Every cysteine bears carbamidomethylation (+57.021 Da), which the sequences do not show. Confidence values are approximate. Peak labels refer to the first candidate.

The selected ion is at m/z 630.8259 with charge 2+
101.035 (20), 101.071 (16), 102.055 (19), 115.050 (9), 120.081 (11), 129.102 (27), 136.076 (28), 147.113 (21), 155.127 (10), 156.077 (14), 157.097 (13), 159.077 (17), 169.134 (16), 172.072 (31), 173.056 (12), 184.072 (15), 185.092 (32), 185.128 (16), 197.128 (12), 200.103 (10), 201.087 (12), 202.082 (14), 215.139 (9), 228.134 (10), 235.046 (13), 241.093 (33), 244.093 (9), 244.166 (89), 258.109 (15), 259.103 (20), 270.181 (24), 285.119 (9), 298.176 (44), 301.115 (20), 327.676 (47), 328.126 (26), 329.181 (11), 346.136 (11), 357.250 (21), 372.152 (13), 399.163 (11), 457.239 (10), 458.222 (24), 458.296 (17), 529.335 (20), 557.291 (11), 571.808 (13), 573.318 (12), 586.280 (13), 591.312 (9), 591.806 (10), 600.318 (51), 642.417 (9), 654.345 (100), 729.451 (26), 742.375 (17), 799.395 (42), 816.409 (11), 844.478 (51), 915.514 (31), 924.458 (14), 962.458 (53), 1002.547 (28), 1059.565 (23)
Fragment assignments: y2 244.166 | y8 844.478 | b3-18 241.093 | y9 915.514 | y10 1002.547 | y1-18 129.102 | b4-18 328.126 | y7 729.451 | y11 1059.565 | y1 147.113 | y3 357.250 | y5 529.335 | b1 101.035 | b3 259.103 | y4 458.296 | b2-18 184.072 | b2 202.082 | y12-18^2 571.808 | b5-18 399.163 | b4 346.136 | y6 642.417
Sequences that fit:
1. (+43.01)-GTGSADSIATLPK (secure)
Theoretical neutral mass: 1259.6357 Da; Precursor mass error: +1.2 ppm; Intensity explained: 37%; Protein match: DNA excision repair protein ERCC-6-like (ERCC6L, Q2NKX8); Order not shown by the fragments: none

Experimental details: Organism: Homo sapiens. Sample conditions: material: cells; strain: 143B.TK- and its rho0 derivative (mixed); method: SILAC labelling, Q Exactive; silac mix: rho0 cells versus parental 143B.TK- cells. For digestion, trypsin was used. Fragmented by HCD.